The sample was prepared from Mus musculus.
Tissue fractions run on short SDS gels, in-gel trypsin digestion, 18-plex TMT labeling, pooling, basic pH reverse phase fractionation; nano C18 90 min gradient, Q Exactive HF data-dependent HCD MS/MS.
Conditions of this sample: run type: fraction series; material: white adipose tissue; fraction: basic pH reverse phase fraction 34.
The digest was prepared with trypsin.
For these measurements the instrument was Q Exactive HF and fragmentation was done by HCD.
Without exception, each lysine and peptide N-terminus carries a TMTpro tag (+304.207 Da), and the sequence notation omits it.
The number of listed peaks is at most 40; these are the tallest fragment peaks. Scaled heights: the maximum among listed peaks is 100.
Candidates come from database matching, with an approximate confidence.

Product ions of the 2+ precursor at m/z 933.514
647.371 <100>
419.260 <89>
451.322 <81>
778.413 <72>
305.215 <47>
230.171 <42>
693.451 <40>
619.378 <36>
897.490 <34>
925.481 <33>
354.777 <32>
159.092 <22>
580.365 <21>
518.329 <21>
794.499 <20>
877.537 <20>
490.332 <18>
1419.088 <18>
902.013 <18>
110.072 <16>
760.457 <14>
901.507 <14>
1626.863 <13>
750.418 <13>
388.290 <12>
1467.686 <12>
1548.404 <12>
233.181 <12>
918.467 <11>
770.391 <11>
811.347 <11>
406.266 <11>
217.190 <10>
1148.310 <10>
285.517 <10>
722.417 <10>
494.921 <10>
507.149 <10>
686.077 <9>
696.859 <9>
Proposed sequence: NVEMFM[+15.9949]TIEK, near certain
Chemical formula: C70[13C]14H138N14[15N]4O24S2
Explained intensity: 67%
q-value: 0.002
Species: Mus musculus
Ion assignments:
- y(1) +K, 451.322
- y(2) +E, 580.365
- y(3) +I, 693.451
- y(4) +T, 794.499
- b(1) +N, 419.260
- b(2) +V, 518.329
- b(3) +E, 647.371
- b(4) +M, 778.413
- b(5) +F, 925.481
- y(5)-CH4SO, 877.537
- a(2), 490.332
- a(3), 619.378
- a(4), 750.418
- a(5), 897.490
- precursor-CH4SO++, 901.507
- intact tag, 305.215
- precursor-CH4SO++ iso1, 902.013